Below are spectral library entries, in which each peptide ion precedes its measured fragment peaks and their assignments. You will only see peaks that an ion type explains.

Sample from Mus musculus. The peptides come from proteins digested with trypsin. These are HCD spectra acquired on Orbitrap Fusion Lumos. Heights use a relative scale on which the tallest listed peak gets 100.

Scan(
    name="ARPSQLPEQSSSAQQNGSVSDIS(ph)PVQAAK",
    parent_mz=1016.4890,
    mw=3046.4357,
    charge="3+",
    peak_mz=np.array([653.374,625.380,613.367,997.532,1339.655,879.468,211.119,1007.522,1095.513,1311.661,795.474,1467.718,682.389,540.290,417.247,289.187,228.145,1094.555,355.162,1354.689,910.493,1439.722,1181.592,1268.620,218.150,1066.563,400.222,227.103,399.236,313.152,979.535,1338.630,893.449,200.103,325.188,1250.608,547.784,257.125,512.295,244.129,442.193,1077.524,504.271,1194.582]),
    h=np.array([100,66,61,60,42,38,33,31,29,28,28,27,23,22,22,20,19,18,17,17,16,16,15,13,12,11,10,10,10,9,9,9,8,8,8,8,8,8,7,7,7,7,6,6]),
    label=["b6","a6","y6","y10-H3PO4","b13","b8","b2-NH3","b9","y10","a13","y8-H3PO4","b14","y7-H3PO4","b5","y4","y3","b2","b10","int PEQ","y14-H3PO4","y9-H3PO4","y28-H3PO4++","b11","b12","y2","a10","y4-NH3","int PE","y4-H2O","int PSQ","a9","y13","y8","int AQ","int PVQ","b12-H2O","b10++","int QQ","a5","int GSV","int PEQS","b10-NH3","b9++","y11"]
)
P(correct): 99%

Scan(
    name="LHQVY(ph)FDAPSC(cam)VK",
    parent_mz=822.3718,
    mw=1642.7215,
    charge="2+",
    peak_mz=np.array([251.151,590.299,661.336,379.210,1376.564,1265.529,1166.460,765.829,1054.442,223.156,923.431,983.404,776.363,1375.576,406.214,478.280,266.126,721.310,147.113,688.294,345.124,444.193,246.182,493.246,327.114,216.043,813.860,572.288,391.107,643.325,1037.420,362.185,361.200,868.379,1393.587,365.195,1220.517,471.168,233.140,1026.445]),
    h=np.array([100,59,52,47,39,25,24,22,21,20,14,13,11,11,11,10,10,8,8,8,7,7,7,7,5,5,5,5,4,4,4,4,4,3,3,3,3,3,3,3]),
    label=["b2","y5","y6","b3","y11-NH3","y10","y9","y12++","b8","a2","y8","b7","y7","y11-H2O","y3","b4","int HQ","b5","y1","y11-H2O++","int PSC(cam)","int PSC(cam)V","y2","y4","int PSC(cam)-H2O","imm. Y(ph)","prec-NH3++","y5-H2O","int Y(ph)F","y6-H2O","b8-NH3","b3-NH3","b3-H2O","b6","y11","int HQV","b10-H2O","int QVY(ph)","b2-H2O","a8"]
)
P(correct): 99%

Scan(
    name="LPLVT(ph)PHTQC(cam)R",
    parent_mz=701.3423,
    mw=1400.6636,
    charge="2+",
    peak_mz=np.array([798.368,652.349,595.809,881.404,211.144,490.740,980.473,175.118,183.149,1093.554,324.228,644.795,506.334,310.214,564.257,1191.527,395.302,306.217,692.833,780.356,441.206,547.284,423.295,463.211]),
    h=np.array([100,71,56,49,42,28,27,26,25,24,18,16,15,14,13,9,9,9,9,9,9,7,7,6]),
    label=["y6","prec-H3PO4++","y10-H3PO4++","y7-H3PO4","b2","y8-H3PO4++","y8-H3PO4","y1","a2","y9-H3PO4","b3","y10++","b5-H3PO4","int PLV","y4","y9","a4","b3-H2O","prec-NH3++","y6-H2O","y7-H3PO4++","y9-H3PO4++","b4","y3"]
)
P(correct): 99%

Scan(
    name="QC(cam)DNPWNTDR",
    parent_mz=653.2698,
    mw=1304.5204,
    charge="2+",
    peak_mz=np.array([788.371,644.266,175.119,691.319,505.241,1017.435,902.418,272.070,391.191,394.688,386.113]),
    h=np.array([100,60,59,43,39,38,31,20,18,17,9]),
    label=["y6","prec-H2O++","y1","y5","y4","y8","y7","b2-NH3","y3","y6++","b3-H2O"]
)
P(correct): 99%

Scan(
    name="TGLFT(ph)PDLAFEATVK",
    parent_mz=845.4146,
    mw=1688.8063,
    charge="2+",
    peak_mz=np.array([1090.582,796.419,660.846,272.162,147.112,1173.607,159.077,418.264,765.408,993.516,878.504,544.278]),
    h=np.array([100,66,58,49,41,31,30,30,28,26,22,22]),
    label=["y10","prec-H3PO4++","y12-H3PO4++","b3","y1","y11-H3PO4","b2","y4","y7","y9","y8","int PDLAF"]
)
P(correct): 99%